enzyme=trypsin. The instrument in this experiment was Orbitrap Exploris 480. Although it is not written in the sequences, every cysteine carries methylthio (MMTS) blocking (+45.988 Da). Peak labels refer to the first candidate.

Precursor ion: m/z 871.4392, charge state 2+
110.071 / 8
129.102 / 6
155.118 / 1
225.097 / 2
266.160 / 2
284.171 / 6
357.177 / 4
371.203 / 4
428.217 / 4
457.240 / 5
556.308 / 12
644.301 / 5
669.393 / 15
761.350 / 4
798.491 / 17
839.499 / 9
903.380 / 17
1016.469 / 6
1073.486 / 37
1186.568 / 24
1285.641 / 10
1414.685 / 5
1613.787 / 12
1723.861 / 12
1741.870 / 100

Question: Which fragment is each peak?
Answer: y2 (284.171); y3 (371.203); y6 (644.301); y9 (903.380); y10 (1016.469); y11 (1073.486); y12 (1186.568); y13 (1285.641); y14 (1414.685); y17 (1613.787); b5 (457.240); b6 (556.308); b7 (669.393); b9 (839.499); y1-H2O (129.102); y2-H2O (266.160); precursor (1741.870); int(SH) (225.097); int(GAEV) (357.177); Imm-H (110.071)

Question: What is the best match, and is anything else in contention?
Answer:
  KAGAEVIGISGDDSASHK, probability 0.99

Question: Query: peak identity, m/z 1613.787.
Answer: m/z 1613.787 corresponds to y17, i.e. the last 17 residues (AGAEVIGISGDDSASHK), charge 1+.

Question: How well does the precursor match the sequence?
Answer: The expected m/z is 871.4394, making the error -0.2 ppm.

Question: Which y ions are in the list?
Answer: y2, y3, y6, y9, y10, y11, y12, y13, y14 and y17.

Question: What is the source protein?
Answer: Peroxiredoxin Q, chloroplastic (PRXQ, Q9LU86), residues 127 to 144; number of other genes with the same peptide: 2.